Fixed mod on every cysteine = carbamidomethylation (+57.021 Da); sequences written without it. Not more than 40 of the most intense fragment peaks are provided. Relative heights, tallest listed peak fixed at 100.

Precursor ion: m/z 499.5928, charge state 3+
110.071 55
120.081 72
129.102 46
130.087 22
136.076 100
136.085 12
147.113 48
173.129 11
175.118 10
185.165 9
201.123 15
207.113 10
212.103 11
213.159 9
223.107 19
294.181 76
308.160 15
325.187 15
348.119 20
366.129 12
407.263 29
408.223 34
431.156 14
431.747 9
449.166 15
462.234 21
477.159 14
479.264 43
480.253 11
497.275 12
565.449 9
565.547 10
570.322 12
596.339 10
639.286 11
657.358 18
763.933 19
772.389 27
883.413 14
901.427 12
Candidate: NPLTAVEDSYLFK
Probability correct: 0.99
Close rivals: none in contention
Calculated monoisotopic mass: 1495.7559 Da | Backbone bonds with an ion: 10 of 12 | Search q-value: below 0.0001 | Protein's organism: Ovis aries | Neutral mass: 1495.757 Da
Marked peaks: 147.113 = y(1) +K, 294.181 = y(2) +F, 407.263 = y(3) +L, 570.322 = y(4) +Y, 657.358 = y(5) +S, 772.389 = y(6) +D, 901.427 = y(7) +E, 212.103 = b(2) +NP, 325.187 = b(3) +L, 497.275 = b(5) +TA, 596.339 = b(6) +V, 129.102 = y(1)-H2O, 130.087 = y(1)-NH3, 883.413 = y(7)-H2O, 308.160 = b(3)-NH3, 408.223 = b(4)-H2O, 479.264 = b(5)-H2O, 348.119 = DSY-H2O internal, 366.129 = DSY internal, 120.081 = F immonium, 136.076 = Y immonium

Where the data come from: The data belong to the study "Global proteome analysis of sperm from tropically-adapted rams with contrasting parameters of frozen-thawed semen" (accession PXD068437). Source organism: Ovis aries. The sample: strain: hair sheep. For digestion, trypsin was used. These spectra were measured on Q Exactive Plus.